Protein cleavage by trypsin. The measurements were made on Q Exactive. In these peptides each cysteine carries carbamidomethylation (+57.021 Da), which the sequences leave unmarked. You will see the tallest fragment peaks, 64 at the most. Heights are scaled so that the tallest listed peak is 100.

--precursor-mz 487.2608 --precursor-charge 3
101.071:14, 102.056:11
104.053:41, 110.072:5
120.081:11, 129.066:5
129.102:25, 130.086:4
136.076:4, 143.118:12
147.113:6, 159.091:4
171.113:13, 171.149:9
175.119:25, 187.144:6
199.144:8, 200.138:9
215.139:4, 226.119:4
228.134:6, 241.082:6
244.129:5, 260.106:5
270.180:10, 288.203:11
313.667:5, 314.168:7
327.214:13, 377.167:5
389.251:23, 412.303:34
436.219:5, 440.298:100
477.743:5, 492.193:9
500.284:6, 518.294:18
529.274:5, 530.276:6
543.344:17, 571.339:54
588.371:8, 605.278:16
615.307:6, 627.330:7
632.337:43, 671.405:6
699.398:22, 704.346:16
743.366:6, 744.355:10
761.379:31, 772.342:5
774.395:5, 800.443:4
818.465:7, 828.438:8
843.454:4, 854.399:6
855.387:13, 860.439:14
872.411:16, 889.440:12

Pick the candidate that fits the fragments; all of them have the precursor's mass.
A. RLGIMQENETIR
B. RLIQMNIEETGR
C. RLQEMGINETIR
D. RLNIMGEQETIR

A
Matched b and y fragment ions: 12 for A, 2 for B, 6 for C and 4 for D.

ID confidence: confident
Identified fragments:
175.119 → y1
288.203 → y2
389.251 → y3
518.294 → y4
632.337 → y5
761.379 → y6
889.440 → y7
327.214 → b3
440.298 → b4
571.339 → b5
699.398 → b6
828.438 → b7
500.284 → y4-H2O
615.307 → y5-NH3
743.366 → y6-H2O
744.355 → y6-NH3
872.411 → y7-NH3
436.219 → y7-H2O++
412.303 → a4
543.344 → a5
671.405 → a6
800.443 → a7
143.118 → int(LG-CO)
171.113 → int(LG)
187.144 → int(TI-CO)
215.139 → int(TI)
260.106 → int(MQ)
101.071 → imm. Q
102.056 → imm. E
104.053 → imm. M